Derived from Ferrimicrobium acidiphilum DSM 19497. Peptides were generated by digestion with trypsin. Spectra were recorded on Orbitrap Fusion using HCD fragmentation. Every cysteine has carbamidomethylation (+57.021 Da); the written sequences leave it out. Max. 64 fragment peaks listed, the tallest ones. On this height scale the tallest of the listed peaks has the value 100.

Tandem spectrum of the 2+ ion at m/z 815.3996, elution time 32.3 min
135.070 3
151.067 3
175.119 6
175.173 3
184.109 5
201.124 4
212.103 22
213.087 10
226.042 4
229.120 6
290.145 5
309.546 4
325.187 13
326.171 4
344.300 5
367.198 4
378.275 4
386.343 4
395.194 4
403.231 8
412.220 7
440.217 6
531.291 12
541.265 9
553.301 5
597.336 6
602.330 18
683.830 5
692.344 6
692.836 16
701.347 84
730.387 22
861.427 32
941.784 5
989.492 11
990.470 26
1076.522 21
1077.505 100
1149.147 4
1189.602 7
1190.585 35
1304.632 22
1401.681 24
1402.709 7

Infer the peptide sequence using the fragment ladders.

Since the precursor at m/z 815.3996 has charge 2+, its neutral mass is 1628.785 Da.

y ions, from the C-terminus, starting at water plus a proton (19.018):
y1 175.119: +156.101 = R
y2 290.145: +115.026 = D
y3 403.231: +113.086 = L/I
y4 531.291: +128.060 = Q
y5 602.330: +71.039 = A
y6 730.387: +128.057 = Q
y7 861.427: +131.040 = M
y8 990.470: +129.043 = maybe E
y9 1077.505: +87.035 = S
y10 1190.585: +113.080 = L/I
y11 1304.632: +114.047 = N
y12 1401.681: +97.049 = P
Between the last y ion and the whole peptide (MH+): 228.11 = possibly D + L/I, or E + V, or M + P

Reading from the N-terminal end, the b series starts at a proton (1.007):
b2 229.120: +228.113 = possibly D + L/I, or E + V, or M + P
b3 326.171: +97.051 = P
b4 440.217: +114.046 = N
b5 553.301: +113.084 = L/I

Partial sequence: [228.113]PNLS[129.043]MQAQLDR. Each L may be isoleucine.

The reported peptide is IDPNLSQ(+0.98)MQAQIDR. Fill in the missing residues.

- ID: calculated 228.111, observed 228.113
- Q(+0.98): calculated 129.043, observed 129.043
Peptide mass: 1628.783 Da (calculated).

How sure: 98%
Matched peaks: y1 = 175.119 | internal PN-CO = 184.109 | a2 = 201.124 | internal PN = 212.103 | internal DP = 213.087 | b2 = 229.120 | y2 = 290.145 | internal PNL = 325.187 | b3 = 326.171 | y3 = 403.231 | a4 = 412.220 | b4 = 440.217 | y4 = 531.291 | internal PNLSQ(+0.98) = 541.265 | b5 = 553.301 | y5 = 602.330 | y12-H2O²⁺ = 692.344 | y12-NH3²⁺ = 692.836 | y12²⁺ = 701.347 | y6 = 730.387 | y7 = 861.427 | y8 = 990.470 | y9 = 1077.505 | y10 = 1190.585 | y11 = 1304.632 | y12 = 1401.681